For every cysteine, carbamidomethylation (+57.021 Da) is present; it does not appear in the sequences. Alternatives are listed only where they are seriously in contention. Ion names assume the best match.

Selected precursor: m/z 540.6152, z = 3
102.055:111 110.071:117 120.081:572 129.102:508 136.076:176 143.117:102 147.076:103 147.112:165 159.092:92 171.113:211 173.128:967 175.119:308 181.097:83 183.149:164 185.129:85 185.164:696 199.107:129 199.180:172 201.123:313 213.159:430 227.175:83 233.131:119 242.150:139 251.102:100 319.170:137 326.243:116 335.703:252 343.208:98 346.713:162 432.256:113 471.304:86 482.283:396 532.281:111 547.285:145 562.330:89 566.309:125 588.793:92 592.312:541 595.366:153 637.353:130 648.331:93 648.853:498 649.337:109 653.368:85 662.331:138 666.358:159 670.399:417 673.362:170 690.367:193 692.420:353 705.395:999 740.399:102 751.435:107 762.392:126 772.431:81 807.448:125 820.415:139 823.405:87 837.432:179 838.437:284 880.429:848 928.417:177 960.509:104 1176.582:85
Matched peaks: [(175.119, "y1"), (482.283, "y4"), (595.366, "y5"), (692.420, "y6"), (346.713, "y6++"), (807.448, "y7"), (666.358, "b6"), (928.417, "b8"), (233.131, "y4-NH3++"), (649.337, "b6-NH3"), (110.071, "imm. H"), (120.081, "imm. F")]
Matches:
1) KVSGFFM[Oxidation]DPLGIHR - high
Molecular formula: C74H114N20O19S; Theoretical neutral mass: 1618.8290 Da; Residues whose order the peaks leave open: K1-F6, G11-H13

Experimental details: The proteins underwent trypsin digestion. Instrument = Orbitrap Exploris 480; fragmentation = HCD.